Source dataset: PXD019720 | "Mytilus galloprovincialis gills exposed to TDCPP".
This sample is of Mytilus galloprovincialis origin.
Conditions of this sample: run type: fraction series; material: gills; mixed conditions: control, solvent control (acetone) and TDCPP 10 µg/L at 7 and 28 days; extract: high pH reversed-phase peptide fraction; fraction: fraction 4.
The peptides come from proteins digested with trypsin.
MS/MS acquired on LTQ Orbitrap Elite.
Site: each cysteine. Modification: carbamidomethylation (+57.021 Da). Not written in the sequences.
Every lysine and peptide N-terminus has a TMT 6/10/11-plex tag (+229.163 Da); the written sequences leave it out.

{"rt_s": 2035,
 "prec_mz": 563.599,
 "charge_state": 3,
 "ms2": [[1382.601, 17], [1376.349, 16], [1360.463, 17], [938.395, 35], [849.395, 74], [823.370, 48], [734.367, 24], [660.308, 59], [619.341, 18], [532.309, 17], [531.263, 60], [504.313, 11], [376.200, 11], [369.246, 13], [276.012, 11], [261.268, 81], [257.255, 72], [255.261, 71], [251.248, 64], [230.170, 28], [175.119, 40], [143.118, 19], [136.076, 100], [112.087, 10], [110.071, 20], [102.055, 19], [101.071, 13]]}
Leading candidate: RYSDDYENNQR
Confidence: near certain, 99%
Modifications: only the fixed ones
Chemical formula: C67[13C]4H106N21[15N]O26
Explained intensity: 57%
Bond coverage: 5 of 10
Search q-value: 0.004
Organism: Mytilus galloprovincialis
Residues the ladder does not order: R1-D4, N8-Q10
Identified fragments:
136.076  Y immonium
849.395  b5-17
531.263  y4
660.308  y5
823.370  y6
175.119  y1
938.395  y7
230.170  cleaved tag
734.367  b4-17
102.055  E immonium
619.341  b3-17
532.309  b2-17
101.071  Q immonium
376.200  b4^2+
112.087  R-17 immonium